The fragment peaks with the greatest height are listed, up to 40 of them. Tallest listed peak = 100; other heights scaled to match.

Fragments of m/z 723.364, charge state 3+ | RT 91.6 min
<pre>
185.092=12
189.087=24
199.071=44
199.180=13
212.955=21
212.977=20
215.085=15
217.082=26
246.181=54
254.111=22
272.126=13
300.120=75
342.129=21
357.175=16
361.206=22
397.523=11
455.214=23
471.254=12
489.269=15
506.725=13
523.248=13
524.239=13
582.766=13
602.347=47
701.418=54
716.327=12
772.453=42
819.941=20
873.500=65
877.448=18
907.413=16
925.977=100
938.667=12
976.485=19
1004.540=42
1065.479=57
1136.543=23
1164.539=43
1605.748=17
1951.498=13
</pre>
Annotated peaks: 925.98 = y17++ | 300.12 = b3-H2O+ | 873.50 = y8+ | 1065.48 = b10+ | 246.18 = y2+ | 701.42 = y6+ | 602.35 = y5+ | 199.07 = b2-H2O+ | 1164.54 = b11+ | 1004.54 = y9+ | 772.45 = y7+ | 217.08 = b2+ | 189.09 = a2+ | 1136.54 = a11+ | 361.21 = y3+ | 819.94 = y15++ | 976.49 = y18++ | 877.45 = y16++ | 907.41 = b8+ | 357.18 = int LQD | 489.27 = y4+ | 471.25 = y4-H2O+
Putative IDs: {"DTTPDELLSAVMTAVLQDVK + a sodium ion in place of a proton (+21.982 Da) (site open)": 0.90}
Organism: Bos taurus; Neutral mass: 2167.070 Da

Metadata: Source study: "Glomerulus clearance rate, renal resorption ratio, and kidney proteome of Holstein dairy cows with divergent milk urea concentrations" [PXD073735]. Sample organism: Bos taurus. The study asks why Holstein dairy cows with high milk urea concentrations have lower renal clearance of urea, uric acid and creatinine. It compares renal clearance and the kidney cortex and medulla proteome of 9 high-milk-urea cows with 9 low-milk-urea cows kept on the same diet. Sample conditions: strain: German Holstein; material: kidney cortex and medulla; medium: total mixed ration, 15% crude protein. Digestion protease: trypsin. Acquisition instrument: Q Exactive HF.